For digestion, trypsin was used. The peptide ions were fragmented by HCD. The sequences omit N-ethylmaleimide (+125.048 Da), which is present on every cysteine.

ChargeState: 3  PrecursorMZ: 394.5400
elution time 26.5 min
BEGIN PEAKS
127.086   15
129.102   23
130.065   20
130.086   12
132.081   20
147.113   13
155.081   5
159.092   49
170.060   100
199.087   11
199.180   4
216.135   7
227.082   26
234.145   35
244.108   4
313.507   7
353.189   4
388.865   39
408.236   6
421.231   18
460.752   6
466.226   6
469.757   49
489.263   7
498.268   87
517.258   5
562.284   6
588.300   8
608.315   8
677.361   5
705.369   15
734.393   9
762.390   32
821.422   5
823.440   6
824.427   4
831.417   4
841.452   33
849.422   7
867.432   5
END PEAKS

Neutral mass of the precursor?
That works out to 1180.598 Da: (m/z − 1.00728) × 3.

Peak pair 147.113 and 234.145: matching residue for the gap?
The difference is 87.032, which corresponds to serine (S), residue mass 87.032.

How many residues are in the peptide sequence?
Peptide length = 11 residues.

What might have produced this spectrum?
WGPPRPAGESK
P(correct): 99%

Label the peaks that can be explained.
y1 147.113; y2 234.145; y6 588.300; y8 841.452; y8^2 421.231; y9^2 469.757; y9^3 313.507; y10^2 498.268; b2 244.108; y1-H2O 129.102; y1-NH3 130.086; y2-H2O 216.135; y8-H2O 823.440; y8-NH3 824.427; y9-H2O^2 460.752; y10-H2O^2 489.263; b9-NH3^2 466.226; prec-NH3^3 388.865; internal-GP-CO 127.086; internal-GP 155.081; internal-GPPR 408.236; internal-PRPAGE 608.315; immonium W 159.092